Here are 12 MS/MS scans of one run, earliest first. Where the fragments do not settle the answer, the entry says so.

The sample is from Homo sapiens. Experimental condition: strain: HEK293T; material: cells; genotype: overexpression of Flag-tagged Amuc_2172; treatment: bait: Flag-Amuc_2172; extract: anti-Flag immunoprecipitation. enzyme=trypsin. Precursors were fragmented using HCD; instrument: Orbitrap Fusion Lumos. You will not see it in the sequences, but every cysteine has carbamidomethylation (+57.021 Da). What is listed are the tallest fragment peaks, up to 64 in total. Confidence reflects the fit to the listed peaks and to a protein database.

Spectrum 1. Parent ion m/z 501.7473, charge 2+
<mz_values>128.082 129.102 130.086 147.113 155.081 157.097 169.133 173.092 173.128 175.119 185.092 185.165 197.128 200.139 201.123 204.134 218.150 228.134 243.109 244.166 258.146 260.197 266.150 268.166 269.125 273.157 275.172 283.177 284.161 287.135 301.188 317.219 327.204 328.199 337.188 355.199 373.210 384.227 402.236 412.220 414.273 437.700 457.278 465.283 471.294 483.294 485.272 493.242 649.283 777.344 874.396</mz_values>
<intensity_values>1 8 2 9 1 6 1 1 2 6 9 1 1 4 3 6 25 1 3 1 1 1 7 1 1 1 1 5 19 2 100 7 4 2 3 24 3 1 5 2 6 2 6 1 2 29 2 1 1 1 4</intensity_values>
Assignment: KPQEESER
Conf.: good, 90%
Mods: none
Calculated monoisotopic mass: 1001.4778 Da
Intensity explained: 6%
Annotated peaks:
175.119,y1
287.135,y2-NH3
337.188,b3-NH3
437.700,y7^2
493.242,precursor-NH3^2
649.283,y5
777.344,y6
874.396,y7

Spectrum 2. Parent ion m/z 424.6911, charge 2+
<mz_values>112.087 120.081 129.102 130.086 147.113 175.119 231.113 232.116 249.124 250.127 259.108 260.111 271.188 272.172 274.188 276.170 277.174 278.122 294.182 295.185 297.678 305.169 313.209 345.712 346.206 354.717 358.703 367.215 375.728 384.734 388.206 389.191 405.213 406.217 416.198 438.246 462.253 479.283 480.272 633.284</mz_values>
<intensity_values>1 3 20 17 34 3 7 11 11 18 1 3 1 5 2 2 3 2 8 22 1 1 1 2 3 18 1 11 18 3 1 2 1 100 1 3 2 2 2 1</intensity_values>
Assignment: QGEEETR
Conf.: good, 90%
Mods: none
Calculated monoisotopic mass: 847.3672 Da
Intensity explained: 2%
Annotated peaks:
112.087,immonium R-NH3
175.119,y1
276.170,y2
405.213,y3

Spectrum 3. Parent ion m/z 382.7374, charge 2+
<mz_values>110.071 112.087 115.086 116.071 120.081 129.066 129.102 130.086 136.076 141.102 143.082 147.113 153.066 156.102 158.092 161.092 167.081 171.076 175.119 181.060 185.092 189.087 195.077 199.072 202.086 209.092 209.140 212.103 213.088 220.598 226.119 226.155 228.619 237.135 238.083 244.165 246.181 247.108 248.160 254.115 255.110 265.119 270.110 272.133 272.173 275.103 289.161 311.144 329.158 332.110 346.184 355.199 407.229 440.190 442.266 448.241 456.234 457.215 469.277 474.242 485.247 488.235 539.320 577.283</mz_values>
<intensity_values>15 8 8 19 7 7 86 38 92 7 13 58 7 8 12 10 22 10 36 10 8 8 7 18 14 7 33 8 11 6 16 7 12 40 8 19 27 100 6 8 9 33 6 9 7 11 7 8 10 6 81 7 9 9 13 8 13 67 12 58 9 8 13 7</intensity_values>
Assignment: KPPPPTK
Conf.: good, 85%
Mods: none
Calculated monoisotopic mass: 763.4592 Da
Intensity explained: 18%
Annotated peaks:
129.102,y1-H2O
130.086,y1-NH3
147.113,y1
226.155,b2
248.160,y2
442.266,y4
539.320,y5

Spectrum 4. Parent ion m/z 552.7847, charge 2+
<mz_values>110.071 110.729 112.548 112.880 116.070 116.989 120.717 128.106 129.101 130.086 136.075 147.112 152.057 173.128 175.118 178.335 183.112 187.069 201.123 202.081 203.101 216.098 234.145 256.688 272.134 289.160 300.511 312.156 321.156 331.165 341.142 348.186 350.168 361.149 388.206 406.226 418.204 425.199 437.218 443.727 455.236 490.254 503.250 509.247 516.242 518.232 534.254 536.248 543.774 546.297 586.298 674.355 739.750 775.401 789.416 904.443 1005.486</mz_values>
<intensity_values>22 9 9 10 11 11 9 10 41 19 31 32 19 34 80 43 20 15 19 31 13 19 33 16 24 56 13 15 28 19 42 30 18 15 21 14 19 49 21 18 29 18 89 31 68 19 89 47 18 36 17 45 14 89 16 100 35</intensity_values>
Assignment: VTETQKNER
Conf.: firm, 99%
Mods: none
Calculated monoisotopic mass: 1103.5571 Da
Intensity explained: 36%
Annotated peaks:
173.128,a2
175.118,y1
183.112,b2-H2O
201.123,b2
312.156,b3-H2O
388.206,y6^2
418.204,y3
503.250,y8^2
543.774,precursor-H2O^2
546.297,y4
674.355,y5
775.401,y6
904.443,y7
1005.486,y8

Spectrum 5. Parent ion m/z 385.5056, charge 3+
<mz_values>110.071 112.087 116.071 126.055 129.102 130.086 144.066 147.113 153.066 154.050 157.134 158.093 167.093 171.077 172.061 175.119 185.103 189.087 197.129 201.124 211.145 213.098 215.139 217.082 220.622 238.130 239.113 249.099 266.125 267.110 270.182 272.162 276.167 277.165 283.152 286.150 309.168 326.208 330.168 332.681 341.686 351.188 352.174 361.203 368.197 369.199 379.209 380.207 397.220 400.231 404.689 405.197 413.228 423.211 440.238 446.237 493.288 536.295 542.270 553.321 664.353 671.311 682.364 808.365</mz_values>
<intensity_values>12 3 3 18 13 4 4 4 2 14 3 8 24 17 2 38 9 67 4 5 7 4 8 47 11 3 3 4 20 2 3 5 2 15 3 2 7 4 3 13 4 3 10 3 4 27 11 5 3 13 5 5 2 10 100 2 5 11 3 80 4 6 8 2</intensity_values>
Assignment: SCVHEEHTR
Conf.: good, 90%
Mods: only the fixed ones
Calculated monoisotopic mass: 1153.4935 Da
Intensity explained: 11%
Annotated peaks:
110.071,immonium H
112.087,immonium R-NH3
158.093,y1-NH3
175.119,y1
276.167,y2
404.689,y6^2
413.228,y3
542.270,y4
671.311,y5
808.365,y6

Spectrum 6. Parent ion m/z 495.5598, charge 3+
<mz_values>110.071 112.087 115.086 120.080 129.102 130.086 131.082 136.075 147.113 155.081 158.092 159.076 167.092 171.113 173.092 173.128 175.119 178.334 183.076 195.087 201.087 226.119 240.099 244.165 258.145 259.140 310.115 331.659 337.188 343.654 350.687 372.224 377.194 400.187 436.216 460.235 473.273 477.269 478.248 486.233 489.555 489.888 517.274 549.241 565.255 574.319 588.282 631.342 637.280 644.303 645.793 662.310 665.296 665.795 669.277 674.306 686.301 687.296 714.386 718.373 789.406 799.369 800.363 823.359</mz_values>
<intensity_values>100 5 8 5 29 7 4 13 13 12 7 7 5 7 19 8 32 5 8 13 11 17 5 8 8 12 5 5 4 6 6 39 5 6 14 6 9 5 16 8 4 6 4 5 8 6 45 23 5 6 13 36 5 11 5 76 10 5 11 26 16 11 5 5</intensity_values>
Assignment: HGDGYRHPESSSR
Conf.: firm, 99%
Mods: none
Calculated monoisotopic mass: 1483.6553 Da
Intensity explained: 54%
Annotated peaks:
110.071,immonium H
112.087,immonium R-NH3
136.075,immonium Y
158.092,y1-NH3
167.092,a2
175.119,y1
195.087,b2
310.115,b3
331.659,y6^2
343.654,b6^2
377.194,int GYR
400.187,y7^2
436.216,y4
489.555,precursor-H2O^3
489.888,precursor-NH3^3
565.255,y5
588.282,y10^2
637.280,y11-NH3^2
644.303,y6-H2O
645.793,y11^2
662.310,y6
665.296,y12-H2O^2
665.795,y12-NH3^2
669.277,b6-NH3
674.306,y12^2
686.301,b6
799.369,y7
823.359,b7
Likely also present: EAASGTTPQK [z=2] - y1 147.113, b2 201.087, y3 372.224, y4 473.273, y5 574.319, y6 631.342, y7 718.373, y8 789.406

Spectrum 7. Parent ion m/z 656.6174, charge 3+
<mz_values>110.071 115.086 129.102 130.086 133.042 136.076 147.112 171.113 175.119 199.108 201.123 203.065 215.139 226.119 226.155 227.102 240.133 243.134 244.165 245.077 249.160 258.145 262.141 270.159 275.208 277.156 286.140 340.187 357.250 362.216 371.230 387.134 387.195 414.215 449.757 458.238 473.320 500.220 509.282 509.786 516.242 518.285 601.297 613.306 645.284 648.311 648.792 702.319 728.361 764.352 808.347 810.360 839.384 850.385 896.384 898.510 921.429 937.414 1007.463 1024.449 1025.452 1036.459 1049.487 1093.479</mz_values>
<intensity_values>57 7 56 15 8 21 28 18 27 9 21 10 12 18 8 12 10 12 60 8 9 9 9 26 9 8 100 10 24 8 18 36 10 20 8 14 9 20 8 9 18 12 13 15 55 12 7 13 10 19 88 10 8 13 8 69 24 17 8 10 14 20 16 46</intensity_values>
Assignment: CPEILSDESSSDEDEKK
Conf.: good, 90%
Mods: only the fixed ones
Calculated monoisotopic mass: 1966.8313 Da
Intensity explained: 18%
Annotated peaks:
129.102,y1-H2O
130.086,y1-NH3
133.042,a1
147.112,y1
275.208,y2
387.134,b3
500.220,b4
613.306,b5
648.311,y5
850.385,y7
937.414,y8
1024.449,y9

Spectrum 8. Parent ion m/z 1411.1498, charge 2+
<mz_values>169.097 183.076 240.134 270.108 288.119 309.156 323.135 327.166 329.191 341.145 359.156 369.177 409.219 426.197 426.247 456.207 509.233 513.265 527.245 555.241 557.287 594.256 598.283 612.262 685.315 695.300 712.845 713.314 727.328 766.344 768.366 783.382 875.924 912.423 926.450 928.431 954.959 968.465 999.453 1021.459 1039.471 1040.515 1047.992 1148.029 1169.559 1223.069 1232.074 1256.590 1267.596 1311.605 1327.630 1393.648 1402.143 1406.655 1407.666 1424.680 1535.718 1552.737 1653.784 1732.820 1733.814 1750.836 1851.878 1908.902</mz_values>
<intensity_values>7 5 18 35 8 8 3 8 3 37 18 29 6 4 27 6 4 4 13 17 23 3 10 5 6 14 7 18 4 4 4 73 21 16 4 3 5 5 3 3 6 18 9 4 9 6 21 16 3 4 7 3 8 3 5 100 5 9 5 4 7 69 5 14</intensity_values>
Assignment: [+42.0106]-SASAPAAEGEGTPTQPASEKEPEMPGPR
Conf.: firm, 99%
Mods: acetylation on the N-terminus
Calculated monoisotopic mass: 2820.2872 Da
Intensity explained: 90%
Annotated peaks:
169.097,int AP
183.076,b2-H2O
240.134,int APA
270.108,b3-H2O
288.119,b3
309.156,int PTQ-H2O
327.166,int PTQ
329.191,y3
341.145,b4-H2O
359.156,b4
369.177,int PAAE
409.219,y4-NH3
426.197,int PAAEG
426.247,y4
456.207,b5
509.233,b6-H2O
513.265,int PASEK
527.245,b6
555.241,int PAAEGE
557.287,y5
598.283,b7
727.328,b8
768.366,y14-NH3^2
783.382,y7
875.924,y16^2
912.423,y8
926.450,y17^2
954.959,y18^2
1039.471,y20-NH3^2
1040.515,y9
1047.992,y20^2
1148.029,y22^2
1169.559,y10
1223.069,y24-H2O^2
1232.074,y24^2
1256.590,y11
1267.596,y25^2
1327.630,y12
1402.143,precursor-H2O^2
1407.666,y13-NH3
1424.680,y13
1535.718,y14-NH3
1552.737,y14
1653.784,y15
1732.820,y16-H2O
1733.814,y16-NH3
1750.836,y16
1851.878,y17
1908.902,y18

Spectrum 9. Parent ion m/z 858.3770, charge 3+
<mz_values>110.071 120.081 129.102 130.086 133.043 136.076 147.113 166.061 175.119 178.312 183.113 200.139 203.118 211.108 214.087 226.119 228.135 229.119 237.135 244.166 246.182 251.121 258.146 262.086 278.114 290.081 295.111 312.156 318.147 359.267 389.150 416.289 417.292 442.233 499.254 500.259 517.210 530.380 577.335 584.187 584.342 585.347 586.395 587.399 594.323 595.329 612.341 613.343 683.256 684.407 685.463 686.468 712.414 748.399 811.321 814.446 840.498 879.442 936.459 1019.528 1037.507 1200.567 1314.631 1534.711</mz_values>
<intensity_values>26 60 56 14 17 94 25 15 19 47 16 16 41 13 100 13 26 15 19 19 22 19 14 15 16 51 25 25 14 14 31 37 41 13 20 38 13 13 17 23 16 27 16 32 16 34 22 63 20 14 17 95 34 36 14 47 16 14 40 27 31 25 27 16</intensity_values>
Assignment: FM[+15.9949]CEVQVEGYNYTGMGNSTNKK
Conf.: firm, 99%
Mods: oxidation on M2
Calculated monoisotopic mass: 2572.1032 Da
Intensity explained: 33%
Annotated peaks:
120.081,immonium F
129.102,y1-H2O
130.086,y1-NH3
133.043,immonium C(cam)
136.076,immonium Y
147.113,y1
295.111,b2
389.150,int CEV
517.210,int CEVQ
577.335,y5
584.187,b4
683.256,b5
748.399,y7
811.321,b6
879.442,y8
936.459,y9
1037.507,y10
1200.567,y11
1314.631,y12
1534.711,y14

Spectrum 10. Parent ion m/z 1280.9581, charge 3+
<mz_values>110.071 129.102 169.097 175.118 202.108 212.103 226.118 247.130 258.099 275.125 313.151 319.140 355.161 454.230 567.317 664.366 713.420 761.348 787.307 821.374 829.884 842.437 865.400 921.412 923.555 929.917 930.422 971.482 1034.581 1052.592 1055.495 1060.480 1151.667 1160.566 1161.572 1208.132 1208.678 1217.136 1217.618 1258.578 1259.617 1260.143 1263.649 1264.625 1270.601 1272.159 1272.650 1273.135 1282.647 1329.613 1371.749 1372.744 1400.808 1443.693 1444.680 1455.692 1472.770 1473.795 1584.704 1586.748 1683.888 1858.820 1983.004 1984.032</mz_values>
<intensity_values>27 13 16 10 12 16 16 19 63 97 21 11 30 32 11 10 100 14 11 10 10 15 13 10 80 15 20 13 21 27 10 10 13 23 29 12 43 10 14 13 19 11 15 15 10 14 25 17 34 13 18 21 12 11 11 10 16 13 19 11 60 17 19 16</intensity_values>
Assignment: HHPSNKEEEGLANGSAAEPAMPNTYGVEPLPQEVLK
Conf.: good, 90%
Mods: none
Calculated monoisotopic mass: 3839.8425 Da
Intensity explained: 61%
Annotated peaks:
110.071,immonium H
129.102,y1-H2O
169.097,int PA
212.103,int PN
226.118,int PQ
247.130,a2
275.125,b2
313.151,int PNT
355.161,int PQE
454.230,int PQEV
664.366,int PLPQEV
713.420,y6
821.374,b16-NH3^2
829.884,b16^2
842.437,y15^2
865.400,b17^2
921.412,b18-NH3^2
923.555,y8
929.917,b18^2
930.422,b18^2 M+1
1034.581,y9-H2O
1052.592,y9
1151.667,y10
1208.678,y11
1258.578,b11
1329.613,b12
1371.749,y12
1372.744,y12 M+1
1683.888,y15
1858.820,b18
1983.004,y18

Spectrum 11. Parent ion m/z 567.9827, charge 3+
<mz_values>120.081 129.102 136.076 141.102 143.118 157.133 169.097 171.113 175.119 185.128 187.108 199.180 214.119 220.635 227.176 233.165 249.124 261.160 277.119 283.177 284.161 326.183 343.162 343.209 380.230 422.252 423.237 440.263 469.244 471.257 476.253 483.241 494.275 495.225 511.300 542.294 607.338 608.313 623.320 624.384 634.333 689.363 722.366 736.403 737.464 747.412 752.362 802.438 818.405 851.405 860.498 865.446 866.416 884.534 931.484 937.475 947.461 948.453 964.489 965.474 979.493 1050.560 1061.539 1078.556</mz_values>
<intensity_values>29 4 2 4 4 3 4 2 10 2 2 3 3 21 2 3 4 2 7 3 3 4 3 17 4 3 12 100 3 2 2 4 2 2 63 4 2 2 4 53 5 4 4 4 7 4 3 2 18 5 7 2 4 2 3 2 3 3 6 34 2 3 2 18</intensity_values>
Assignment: [-17.0265]-QPLPPPPPPSSIAPPAR
Conf.: fair, 70%
Annotated peaks:
141.102,int AP-CO
157.133,int IA-CO
169.097,int AP
175.119,y1
185.128,int IA
220.635,y4^2
326.183,y3-NH3
343.209,y3
422.252,y4-H2O
423.237,y4-NH3
440.263,y4
476.253,int PPPPS
494.275,y5-NH3
511.300,y5
624.384,y6
1050.560,a11
1061.539,b11-NH3
1078.556,b11

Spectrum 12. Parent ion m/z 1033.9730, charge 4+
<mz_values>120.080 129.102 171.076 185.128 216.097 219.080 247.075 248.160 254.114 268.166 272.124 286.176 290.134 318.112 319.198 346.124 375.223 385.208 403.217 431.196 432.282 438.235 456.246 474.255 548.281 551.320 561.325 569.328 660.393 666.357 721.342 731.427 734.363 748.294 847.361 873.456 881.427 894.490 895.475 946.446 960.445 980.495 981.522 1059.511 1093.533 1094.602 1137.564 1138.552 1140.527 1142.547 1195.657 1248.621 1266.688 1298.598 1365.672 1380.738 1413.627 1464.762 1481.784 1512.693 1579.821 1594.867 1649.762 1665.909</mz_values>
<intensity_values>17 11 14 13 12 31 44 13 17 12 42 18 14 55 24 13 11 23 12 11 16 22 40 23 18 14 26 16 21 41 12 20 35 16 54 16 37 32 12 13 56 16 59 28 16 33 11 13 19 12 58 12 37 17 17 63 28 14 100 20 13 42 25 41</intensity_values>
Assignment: YGSSHTDVIVTEDENTAEFFLQHVDSACVFWNASTR
Conf.: good, 90%
Mods: only the fixed ones
Calculated monoisotopic mass: 4131.8545 Da
Intensity explained: 25%
Annotated peaks:
120.080,immonium F
346.124,int TED
548.281,y5
734.363,y6
748.294,b7
847.361,b8
881.427,y7
960.445,b9
980.495,y8
1059.511,b10
1140.527,y9
1142.547,b11-H2O
1298.598,y11
1413.627,y12
1512.693,y13
1649.762,y14